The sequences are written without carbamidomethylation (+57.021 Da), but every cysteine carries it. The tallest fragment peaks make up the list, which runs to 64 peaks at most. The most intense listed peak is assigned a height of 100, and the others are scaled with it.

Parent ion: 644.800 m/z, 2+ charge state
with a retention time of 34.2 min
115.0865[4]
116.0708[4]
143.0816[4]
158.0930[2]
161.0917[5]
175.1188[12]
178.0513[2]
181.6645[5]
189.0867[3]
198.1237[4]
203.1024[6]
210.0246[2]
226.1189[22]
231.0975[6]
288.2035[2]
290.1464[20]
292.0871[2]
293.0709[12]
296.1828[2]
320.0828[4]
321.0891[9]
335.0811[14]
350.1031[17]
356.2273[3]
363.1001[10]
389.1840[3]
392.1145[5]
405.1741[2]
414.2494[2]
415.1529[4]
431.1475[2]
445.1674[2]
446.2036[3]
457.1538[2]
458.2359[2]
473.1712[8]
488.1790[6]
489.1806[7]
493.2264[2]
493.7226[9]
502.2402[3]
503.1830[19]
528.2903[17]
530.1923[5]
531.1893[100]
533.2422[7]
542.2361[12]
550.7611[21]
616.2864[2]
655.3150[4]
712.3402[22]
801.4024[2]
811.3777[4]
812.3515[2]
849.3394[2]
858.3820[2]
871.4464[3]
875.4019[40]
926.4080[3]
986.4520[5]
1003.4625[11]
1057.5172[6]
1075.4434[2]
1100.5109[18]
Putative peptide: STPQYGIHDDR (prob. 0.99)
Chemical formula: C54H81N17O20; Bond coverage: 9 of 10; Protein's organism: Mycobacterium tuberculosis; Residues the ladder does not order: S1-T2
What each peak is:
115.0865[4] n/a
116.0708[4] n/a
143.0816[4] n/a
158.0930[2] y_1-NH3+
161.0917[5] a_2+
175.1188[12] y_1+
178.0513[2] n/a
181.6645[5] n/a
189.0867[3] b_2+
198.1237[4] n/a
203.1024[6] n/a
210.0246[2] n/a
226.1189[22] n/a
231.0975[6] n/a
288.2035[2] n/a
290.1464[20] y_2+
292.0871[2] n/a
293.0709[12] n/a
296.1828[2] n/a
320.0828[4] n/a
321.0891[9] n/a
335.0811[14] n/a
350.1031[17] n/a
356.2273[3] n/a
363.1001[10] n/a
389.1840[3] internal-PQY
392.1145[5] n/a
405.1741[2] y_3+
414.2494[2] n/a
415.1529[4] n/a
431.1475[2] n/a
445.1674[2] n/a
446.2036[3] internal-PQYG
457.1538[2] n/a
458.2359[2] n/a
473.1712[8] n/a
488.1790[6] n/a
489.1806[7] n/a
493.2264[2] y_8-H2O++
493.7226[9] y_8-NH3++
502.2402[3] y_8++
503.1830[19] n/a
528.2903[17] n/a
530.1923[5] n/a
531.1893[100] n/a
533.2422[7] n/a
542.2361[12] y_4+
550.7611[21] y_9++
616.2864[2] n/a
655.3150[4] y_5+
712.3402[22] y_6+
801.4024[2] n/a
811.3777[4] n/a
812.3515[2] n/a
849.3394[2] n/a
858.3820[2] y_7-NH3+
871.4464[3] n/a
875.4019[40] y_7+
926.4080[3] n/a
986.4520[5] n/a
1003.4625[11] y_8+
1057.5172[6] n/a
1075.4434[2] n/a
1100.5109[18] y_9+

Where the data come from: Species: Mycobacterium tuberculosis H37Rv. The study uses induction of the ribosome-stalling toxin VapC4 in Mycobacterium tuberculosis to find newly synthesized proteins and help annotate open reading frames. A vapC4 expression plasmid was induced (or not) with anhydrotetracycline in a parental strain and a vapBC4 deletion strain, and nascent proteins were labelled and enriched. The protein sample was treated with trypsin for digestion. Spectra were acquired on Orbitrap Eclipse.